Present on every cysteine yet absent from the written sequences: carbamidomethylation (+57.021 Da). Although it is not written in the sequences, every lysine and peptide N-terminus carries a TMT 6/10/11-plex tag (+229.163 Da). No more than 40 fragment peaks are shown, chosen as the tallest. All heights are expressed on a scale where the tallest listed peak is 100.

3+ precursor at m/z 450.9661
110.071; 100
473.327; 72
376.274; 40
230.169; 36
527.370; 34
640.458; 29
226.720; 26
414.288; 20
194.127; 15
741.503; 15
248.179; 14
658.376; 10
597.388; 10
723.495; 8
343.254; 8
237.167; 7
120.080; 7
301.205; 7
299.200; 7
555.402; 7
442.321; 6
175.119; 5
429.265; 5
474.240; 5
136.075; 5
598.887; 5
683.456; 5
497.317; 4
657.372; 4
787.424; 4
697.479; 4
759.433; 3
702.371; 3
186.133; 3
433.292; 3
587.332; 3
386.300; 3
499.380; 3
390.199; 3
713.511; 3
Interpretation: ALLLTHPK (0.99)
Mods: only the fixed ones; Monoisotopic mass: 1349.8801 Da; Explained intensity: 68%; Bonds covered: 7 of 7; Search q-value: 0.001
Assigned peaks: [(110.071, "immonium H"), (230.169, "tag ion"), (237.167, "y2++"), (301.205, "b1"), (376.274, "y1"), (386.300, "a2"), (414.288, "b2"), (473.327, "y2"), (499.380, "a3"), (527.370, "b3"), (640.458, "b4"), (713.511, "a5"), (723.495, "b5-H2O"), (741.503, "b5")]

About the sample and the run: Sample species: Arabidopsis thaliana. Recorded for this sample: material: whole seedlings. Protein cleavage by trypsin. The instrument in this experiment was Q Exactive; ions were fragmented by HCD.